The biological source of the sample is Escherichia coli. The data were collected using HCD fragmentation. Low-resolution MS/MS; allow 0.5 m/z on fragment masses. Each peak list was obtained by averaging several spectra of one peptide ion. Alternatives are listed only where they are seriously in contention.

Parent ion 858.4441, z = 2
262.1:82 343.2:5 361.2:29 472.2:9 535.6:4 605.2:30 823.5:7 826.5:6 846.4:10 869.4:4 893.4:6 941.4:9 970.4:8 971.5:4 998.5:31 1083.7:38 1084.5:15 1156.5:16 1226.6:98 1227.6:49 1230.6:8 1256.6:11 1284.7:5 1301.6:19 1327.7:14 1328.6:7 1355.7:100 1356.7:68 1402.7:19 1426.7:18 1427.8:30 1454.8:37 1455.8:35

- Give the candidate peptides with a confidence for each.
  1) AELTALRDQIDEVDK - 0.99

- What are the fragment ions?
  262.1 [y2], 343.2 [y3-H2O], 361.2 [y3], 472.2 [y4-H2O or y8-H2O²⁺], 605.2 [y5], 846.4 [y7], 998.5 [b9], 1226.6 [b11], 1227.6 [b11 M+1], 1230.6 [y10], 1284.7 [y11-NH3], 1301.6 [y11], 1327.7 [a12], 1355.7 [b12], 1356.7 [b12 M+1], 1402.7 [y12], 1426.7 [a13], 1454.8 [b13], 1455.8 [b13 M+1]

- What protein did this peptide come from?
  T-protein (tyrA, P07023), residues 3 to 17.

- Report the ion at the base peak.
  Ion: b12. m/z: 1355.7. Corresponds to the first 12 residues (AELTALRDQIDE), charge 1+.